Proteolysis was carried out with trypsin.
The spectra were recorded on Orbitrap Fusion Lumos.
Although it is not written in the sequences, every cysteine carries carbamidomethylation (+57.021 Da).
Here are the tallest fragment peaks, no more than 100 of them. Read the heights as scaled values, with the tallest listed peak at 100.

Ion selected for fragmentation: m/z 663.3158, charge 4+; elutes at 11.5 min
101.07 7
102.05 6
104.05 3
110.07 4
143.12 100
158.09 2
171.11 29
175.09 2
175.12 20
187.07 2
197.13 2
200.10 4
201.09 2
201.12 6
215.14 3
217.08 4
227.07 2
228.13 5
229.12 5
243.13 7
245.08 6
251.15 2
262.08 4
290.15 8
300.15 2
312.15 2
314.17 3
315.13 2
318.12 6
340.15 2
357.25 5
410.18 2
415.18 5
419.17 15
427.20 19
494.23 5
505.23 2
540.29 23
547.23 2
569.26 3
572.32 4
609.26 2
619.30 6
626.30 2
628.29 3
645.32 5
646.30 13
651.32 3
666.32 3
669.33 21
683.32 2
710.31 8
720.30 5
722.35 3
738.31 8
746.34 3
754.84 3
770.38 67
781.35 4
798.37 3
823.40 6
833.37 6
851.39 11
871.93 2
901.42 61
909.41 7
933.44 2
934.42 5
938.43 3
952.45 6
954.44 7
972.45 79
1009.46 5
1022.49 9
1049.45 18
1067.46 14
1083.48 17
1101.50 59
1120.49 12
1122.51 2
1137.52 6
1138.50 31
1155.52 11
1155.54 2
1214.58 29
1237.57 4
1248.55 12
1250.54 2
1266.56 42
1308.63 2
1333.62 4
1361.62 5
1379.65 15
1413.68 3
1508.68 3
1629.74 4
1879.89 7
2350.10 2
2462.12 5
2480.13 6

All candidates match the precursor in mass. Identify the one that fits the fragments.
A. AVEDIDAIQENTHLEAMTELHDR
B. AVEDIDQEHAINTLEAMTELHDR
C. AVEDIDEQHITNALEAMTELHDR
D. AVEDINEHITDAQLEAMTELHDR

Option D: AVEDINEHITDAQLEAMTELHDR. Matched fragment ions of the b and y series: 14 for A, 15 for B, 16 for C and 18 for D.

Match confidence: 0.99
Peak assignments:
| m/z | ion |
|---|---|
| 175.12 | y1 +R |
| 290.15 | y2 +D |
| 427.20 | y3 +H |
| 540.29 | y4 +L |
| 669.33 | y5 +E |
| 770.38 | y6 +T |
| 901.42 | y7 +M |
| 972.45 | y8 +A |
| 1101.50 | y9 +E |
| 1214.58 | y10 +L |
| 1413.68 | y12 +AQ |
| 1629.74 | y14 +TD |
| 871.93 | y15 2+ +I |
| 1879.89 | y16 +H |
| 2480.13 | y21 |
| 171.11 | b2 +AV |
| 300.15 | b3 +E |
| 1237.57 | b11 |
| 158.09 | y1-NH3 |
| 410.18 | y3-NH3 |
| 651.32 | y5-H2O |
| 954.44 | y8-H2O |
| 1083.48 | y9-H2O |
| 2462.12 | y21-H2O |
| 646.30 | b12-NH3 2+ |
| 143.12 | a2 |
| 187.07 | int DA |
| 197.13 | int IT-H2O |
| 200.10 | int AQ |
| 201.12 | int VE-CO |
| 215.14 | int IT |
| 217.08 | int TD |
| 227.07 | int ED-H2O |
| 228.13 | int IN |
| 229.12 | int VE |
| 243.13 | int LE |
| 245.08 | int ED |
| 251.15 | int HI |
| 314.17 | int LEA |
| 315.13 | int DAQ |
| 494.23 | int INEH |
| 101.07 | Imm-Q |
| 102.05 | Imm-E |
| 104.05 | Imm-M |
| 110.07 | Imm-H |